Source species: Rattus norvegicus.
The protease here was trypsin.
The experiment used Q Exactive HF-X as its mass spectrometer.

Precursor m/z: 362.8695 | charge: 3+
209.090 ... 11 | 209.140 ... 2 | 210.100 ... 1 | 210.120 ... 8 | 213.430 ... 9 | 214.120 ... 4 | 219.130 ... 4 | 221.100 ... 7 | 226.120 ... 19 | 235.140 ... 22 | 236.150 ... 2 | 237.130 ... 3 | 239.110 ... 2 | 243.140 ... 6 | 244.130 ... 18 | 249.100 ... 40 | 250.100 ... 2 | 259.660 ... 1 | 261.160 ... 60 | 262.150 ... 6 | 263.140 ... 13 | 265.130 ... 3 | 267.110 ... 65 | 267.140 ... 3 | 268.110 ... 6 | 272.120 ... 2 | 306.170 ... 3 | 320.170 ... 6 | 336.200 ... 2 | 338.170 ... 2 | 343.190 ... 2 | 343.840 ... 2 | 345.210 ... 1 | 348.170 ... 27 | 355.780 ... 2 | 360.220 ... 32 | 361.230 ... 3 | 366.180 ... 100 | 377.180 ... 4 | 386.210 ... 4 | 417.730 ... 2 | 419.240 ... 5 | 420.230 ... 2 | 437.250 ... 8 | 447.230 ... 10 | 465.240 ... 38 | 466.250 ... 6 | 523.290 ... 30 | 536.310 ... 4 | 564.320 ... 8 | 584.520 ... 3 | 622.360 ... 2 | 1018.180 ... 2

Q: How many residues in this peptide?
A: 9 amino acid residues.

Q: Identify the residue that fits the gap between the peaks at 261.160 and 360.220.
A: gap=99.060; residue=valine (V); residue mass=99.068

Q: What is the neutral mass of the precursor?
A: Computed: 1085.587 Da. Method: (m/z − 1.00728) × 3.

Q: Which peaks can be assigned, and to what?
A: 261.160 [y2 +NK], 360.220 [y3 +V], 523.290 [y4 +Y], 262.150 [y4++], 622.360 [y5 +V], 267.110 [b2 +EH], 366.180 [b3 +V], 465.240 [b4 +V], 564.320 [b5 +V], 244.130 [y2-NH3], 249.100 [b2-H2O], 348.170 [b3-H2O], 447.230 [b4-H2O], 239.110 [a2], 437.250 [a4], 214.120 [internal-VN], 263.140 [internal-VY]

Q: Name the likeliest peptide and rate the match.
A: EHVVVYVNK [firm, 99%]

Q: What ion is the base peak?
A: Assignment for m/z 366.180: b3, i.e. the first 3 residues (EHV), charge 1+.

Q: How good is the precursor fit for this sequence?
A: From the calculated m/z, 362.8696, an error of -0.3 ppm follows.